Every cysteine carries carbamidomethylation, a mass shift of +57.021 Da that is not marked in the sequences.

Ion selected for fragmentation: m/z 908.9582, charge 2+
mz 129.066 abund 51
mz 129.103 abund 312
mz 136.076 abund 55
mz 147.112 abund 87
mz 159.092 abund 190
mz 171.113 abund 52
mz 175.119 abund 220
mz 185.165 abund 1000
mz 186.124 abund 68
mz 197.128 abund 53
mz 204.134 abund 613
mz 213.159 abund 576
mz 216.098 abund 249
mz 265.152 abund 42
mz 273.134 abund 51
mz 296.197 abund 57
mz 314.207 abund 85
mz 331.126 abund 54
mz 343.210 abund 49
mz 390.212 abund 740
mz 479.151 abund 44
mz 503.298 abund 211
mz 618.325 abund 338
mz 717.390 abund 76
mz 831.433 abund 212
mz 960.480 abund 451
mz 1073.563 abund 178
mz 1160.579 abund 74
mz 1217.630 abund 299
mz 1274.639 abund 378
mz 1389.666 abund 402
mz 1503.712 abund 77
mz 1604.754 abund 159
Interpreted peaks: y1-H2O at 129.103; y1 at 147.112; imm. W at 159.092; a2 at 185.165; y2-H2O at 186.124; y2 at 204.134; b2 at 213.159; int. TN at 216.098; b3-H2O at 296.197; b3 at 314.207; int. TND at 331.126; y3 at 390.212; y4 at 503.298; y5 at 618.325; y6 at 717.390; y7 at 831.433; y8 at 960.480; y9 at 1073.563; y12 at 1274.639; y13 at 1389.666; y14 at 1503.712; y15 at 1604.754
Best match: VITNDGGSIENVDIWGK
Estimated confidence: firm
Calculated mass: 1815.9003 Da; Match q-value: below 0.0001

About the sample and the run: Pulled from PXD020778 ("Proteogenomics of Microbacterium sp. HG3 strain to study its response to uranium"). The sample derives from Microbacterium sp. Recorded for this sample: strain: HG3. Digestion: trypsin. Acquisition was done on Q Exactive HF.